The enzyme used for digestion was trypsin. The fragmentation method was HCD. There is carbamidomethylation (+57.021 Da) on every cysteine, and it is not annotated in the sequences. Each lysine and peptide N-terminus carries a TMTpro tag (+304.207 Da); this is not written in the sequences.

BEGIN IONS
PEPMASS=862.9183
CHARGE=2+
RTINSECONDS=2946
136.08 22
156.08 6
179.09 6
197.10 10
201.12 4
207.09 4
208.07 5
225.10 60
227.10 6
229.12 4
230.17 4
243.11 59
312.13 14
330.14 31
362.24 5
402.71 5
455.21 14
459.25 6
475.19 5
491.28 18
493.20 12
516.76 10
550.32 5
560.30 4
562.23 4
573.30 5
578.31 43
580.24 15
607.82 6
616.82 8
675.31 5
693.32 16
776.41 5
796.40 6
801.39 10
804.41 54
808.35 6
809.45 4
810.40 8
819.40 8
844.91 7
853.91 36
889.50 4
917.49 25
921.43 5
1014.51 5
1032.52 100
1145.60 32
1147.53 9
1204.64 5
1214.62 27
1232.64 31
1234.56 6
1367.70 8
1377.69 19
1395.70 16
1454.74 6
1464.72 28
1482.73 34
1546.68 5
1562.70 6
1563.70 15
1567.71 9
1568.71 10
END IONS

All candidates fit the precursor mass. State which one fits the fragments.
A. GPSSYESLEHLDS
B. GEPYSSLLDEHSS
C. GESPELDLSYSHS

Answer: C (GESPELDLSYSHS). Matches (b and y ions) = 3 for A, 6 for B and 20 for C.

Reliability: very strong, 99%
What each peak is:
243.11,y2
330.14,y3
493.20,y4
580.24,y5
693.32,y6
808.35,y7
921.43,y8
1147.53,y10
1234.56,y11
362.24,b1
491.28,b2
578.31,b3
804.41,b5
917.49,b6
1032.52,b7
1145.60,b8
1232.64,b9
1395.70,b10
1482.73,b11
810.40,b12++
225.10,y2-H2O
312.13,y3-H2O
475.19,y4-H2O
562.23,y5-H2O
675.31,y6-H2O
560.30,b3-H2O
1014.51,b7-H2O
1214.62,b9-H2O
1377.69,b10-H2O
1464.72,b11-H2O
801.39,b12-H2O++
550.32,a3
776.41,a5
889.50,a6
1204.64,a9
1367.70,a10
1454.74,a11
853.91,precursor-H2O++
201.12,int LS
227.10,int PE
229.12,int LD
455.21,int PELD
136.08,imm(Y)